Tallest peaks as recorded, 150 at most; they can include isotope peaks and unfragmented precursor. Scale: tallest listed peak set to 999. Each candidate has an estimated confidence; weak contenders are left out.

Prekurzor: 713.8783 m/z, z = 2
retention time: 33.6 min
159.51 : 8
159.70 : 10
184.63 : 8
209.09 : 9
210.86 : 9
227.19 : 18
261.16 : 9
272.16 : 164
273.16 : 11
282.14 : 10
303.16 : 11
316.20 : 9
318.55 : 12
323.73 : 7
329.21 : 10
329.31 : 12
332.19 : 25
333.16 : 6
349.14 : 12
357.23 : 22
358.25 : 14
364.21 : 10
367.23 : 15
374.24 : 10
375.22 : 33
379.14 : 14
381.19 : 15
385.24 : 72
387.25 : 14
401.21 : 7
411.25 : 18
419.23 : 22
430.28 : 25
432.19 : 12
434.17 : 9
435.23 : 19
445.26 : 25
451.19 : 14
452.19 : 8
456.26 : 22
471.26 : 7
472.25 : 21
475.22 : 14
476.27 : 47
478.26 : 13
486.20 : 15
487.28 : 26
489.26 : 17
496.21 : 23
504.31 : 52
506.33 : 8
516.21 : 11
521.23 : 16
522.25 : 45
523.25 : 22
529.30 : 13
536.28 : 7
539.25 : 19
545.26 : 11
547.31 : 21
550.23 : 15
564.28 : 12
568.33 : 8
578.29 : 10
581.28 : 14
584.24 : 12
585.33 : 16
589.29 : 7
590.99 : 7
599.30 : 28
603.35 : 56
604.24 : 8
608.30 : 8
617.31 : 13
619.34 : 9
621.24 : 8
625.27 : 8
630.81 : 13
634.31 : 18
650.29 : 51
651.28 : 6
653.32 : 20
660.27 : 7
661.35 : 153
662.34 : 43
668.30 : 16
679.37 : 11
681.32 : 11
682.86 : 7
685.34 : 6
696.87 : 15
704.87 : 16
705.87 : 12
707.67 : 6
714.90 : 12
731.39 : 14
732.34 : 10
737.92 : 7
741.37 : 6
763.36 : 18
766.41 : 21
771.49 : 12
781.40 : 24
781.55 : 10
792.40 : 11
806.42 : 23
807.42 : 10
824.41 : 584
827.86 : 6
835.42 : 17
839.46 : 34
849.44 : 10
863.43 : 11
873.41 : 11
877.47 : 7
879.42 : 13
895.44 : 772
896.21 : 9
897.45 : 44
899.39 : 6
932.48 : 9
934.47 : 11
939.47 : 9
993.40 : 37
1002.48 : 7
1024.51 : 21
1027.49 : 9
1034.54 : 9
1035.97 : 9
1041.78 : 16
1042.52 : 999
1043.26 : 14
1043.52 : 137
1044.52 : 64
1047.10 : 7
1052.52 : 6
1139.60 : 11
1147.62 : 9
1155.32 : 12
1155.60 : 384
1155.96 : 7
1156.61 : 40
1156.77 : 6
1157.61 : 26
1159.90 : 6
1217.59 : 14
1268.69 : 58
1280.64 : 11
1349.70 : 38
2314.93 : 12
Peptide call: SALLFAYNATLDK
Match probability: 99%
Not ruled out: none found
Error: -5.8 ppm | Intensity explained: 69% | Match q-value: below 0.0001 | Source protein: Uncharacterized protein (PDIGIT_LOCUS10217, A0A9W4UKR6) | Residues: 37-49 | Protein's organism: Periconia digitata | Neutral mass: 1425.742 Da
Identified fragments: 1042.52 y9, 895.44 y8, 824.41 y7, 1155.60 y10, 272.16 b3, 661.35 y6, 1043.52 y9 isotope, 385.24 b4, 1044.52 y9 2nd isotope, 1268.69 y11, 603.35 b6, 476.27 y4, 662.34 y6 isotope, 1156.61 y10 isotope, 375.22 y3, 1157.61 y10 2nd isotope, 1024.51 y9-H2O, 766.41 b7, 547.31 y5, 704.87 precursor-H2O++, 367.23 b4-H2O, 529.30 y5-H2O, 1280.64 b12, 273.16 b3 isotope, 934.47 b9-NH3, 863.43 b8-NH3, 374.24 internal-LLF, 261.16 internal-LF, 1147.62 b11-H2O

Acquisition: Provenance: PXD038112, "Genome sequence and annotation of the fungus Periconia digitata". The sample was sourced from Periconia digitata. The sample: strain: Y3 (CNCM I-4278); material: mycelium. Protease used: trypsin. Spectra from timsTOF Pro.